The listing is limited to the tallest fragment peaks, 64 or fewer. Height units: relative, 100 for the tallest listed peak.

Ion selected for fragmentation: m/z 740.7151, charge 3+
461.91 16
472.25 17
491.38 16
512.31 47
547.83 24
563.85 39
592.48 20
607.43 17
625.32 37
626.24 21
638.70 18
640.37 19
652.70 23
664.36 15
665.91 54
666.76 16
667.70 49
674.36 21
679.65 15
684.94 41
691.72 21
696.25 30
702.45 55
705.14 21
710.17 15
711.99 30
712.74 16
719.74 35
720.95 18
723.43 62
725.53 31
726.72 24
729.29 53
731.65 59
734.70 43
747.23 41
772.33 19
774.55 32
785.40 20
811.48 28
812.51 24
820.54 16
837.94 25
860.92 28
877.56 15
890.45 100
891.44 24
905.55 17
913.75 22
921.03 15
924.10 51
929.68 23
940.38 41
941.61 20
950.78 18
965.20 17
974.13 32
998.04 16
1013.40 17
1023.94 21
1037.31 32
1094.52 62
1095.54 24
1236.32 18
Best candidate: (tmt)-IMTVTDFGWEDALHTVR
How sure: high
Could also be: none
Elemental formula: C97[13C]4H155N24[15N]O29S; Share of listed intensity explained: 40%; Bond coverage: 12 of 16; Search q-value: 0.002; From protein: Dual specificity protein phosphatase 22 (DUSP22, Q9NRW4); Protein positions: 103-119; Organism: Homo sapiens; Cleavage: one end was not made by the enzyme; Residues the ladder does not order: I1-V4, H14-T15
Peak identities: 512.31 [y4]; 547.83 [b8(2+)]; 563.85 [y9(2+)]; 592.48 [y10(2+)]; 625.32 [y5]; 665.91 [y11(2+)]; 674.36 [b4]; 696.25 [y6]; 723.43 [y12(2+)]; 734.70 [prec-18(3+)]; 811.48 [y7]; 890.45 [b6]; 891.44 [b6 iso1]; 940.38 [y8]; 974.13 [b15(2+)]; 1023.94 [b16(2+)]; 1037.31 [b7]; 1094.52 [b8]; 1095.54 [b8 iso1]

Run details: Sample source (organism): Homo sapiens. Proteolysis was carried out with trypsin. Setup: Orbitrap Fusion Lumos, CID. The fragment scans are low resolution (about ±0.5 m/z).